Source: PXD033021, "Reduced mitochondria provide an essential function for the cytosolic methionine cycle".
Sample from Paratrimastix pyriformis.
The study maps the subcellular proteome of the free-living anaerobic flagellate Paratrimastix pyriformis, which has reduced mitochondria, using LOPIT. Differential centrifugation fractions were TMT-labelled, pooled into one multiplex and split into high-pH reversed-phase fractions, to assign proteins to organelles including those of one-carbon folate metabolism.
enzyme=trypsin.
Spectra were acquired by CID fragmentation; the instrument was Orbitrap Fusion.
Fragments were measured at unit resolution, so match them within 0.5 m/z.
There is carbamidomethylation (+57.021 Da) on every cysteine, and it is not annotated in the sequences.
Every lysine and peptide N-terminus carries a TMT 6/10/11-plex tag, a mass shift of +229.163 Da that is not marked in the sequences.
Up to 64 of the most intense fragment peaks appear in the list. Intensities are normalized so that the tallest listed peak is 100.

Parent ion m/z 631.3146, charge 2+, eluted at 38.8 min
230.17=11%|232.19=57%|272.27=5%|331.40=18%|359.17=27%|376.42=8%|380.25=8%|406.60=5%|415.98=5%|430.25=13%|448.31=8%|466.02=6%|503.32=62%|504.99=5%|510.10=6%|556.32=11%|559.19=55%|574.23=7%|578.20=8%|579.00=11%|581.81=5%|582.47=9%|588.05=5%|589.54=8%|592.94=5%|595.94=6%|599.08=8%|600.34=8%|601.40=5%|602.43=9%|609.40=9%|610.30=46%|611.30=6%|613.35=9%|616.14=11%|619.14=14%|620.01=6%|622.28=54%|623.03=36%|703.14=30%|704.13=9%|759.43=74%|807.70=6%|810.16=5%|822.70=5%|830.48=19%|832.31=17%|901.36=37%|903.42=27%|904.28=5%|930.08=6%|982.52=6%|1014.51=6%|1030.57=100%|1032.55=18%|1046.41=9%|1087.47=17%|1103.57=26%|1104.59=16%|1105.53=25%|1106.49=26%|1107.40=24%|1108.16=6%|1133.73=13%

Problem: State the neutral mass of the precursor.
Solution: 1260.615 Da, found by subtracting 1.00728 from the m/z and multiplying the difference by 2.

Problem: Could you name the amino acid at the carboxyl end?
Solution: R (arginine).

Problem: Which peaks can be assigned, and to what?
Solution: 232.19 is y2, 503.32 is y5, 703.14 is y7, 832.31 is y8, 903.42 is y9, 359.17 is b1, 430.25 is b2, 559.19 is b3, 759.43 is b5, 830.48 is b6, 901.36 is b7, 1030.57 is b8, 1087.47 is b9, 331.40 is a1, 602.43 is a4, 622.28 is parent-H2O²⁺, 704.13 is y7 M+1, 904.28 is y9 M+1

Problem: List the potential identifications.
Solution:
1. EAEAEAAEGR - 99%

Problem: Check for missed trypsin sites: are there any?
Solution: It has none.

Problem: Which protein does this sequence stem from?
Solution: Smad nuclear-interacting protein 1 (PAPYR_4393, A0ABQ8UNQ1), residues 233 to 242.

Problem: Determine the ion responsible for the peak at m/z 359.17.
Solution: The ion b1 gives the peak at m/z 359.17; it corresponds to the first residue (E), charge 1+.

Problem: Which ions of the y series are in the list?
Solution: y2, y5, y7, y8 and y9.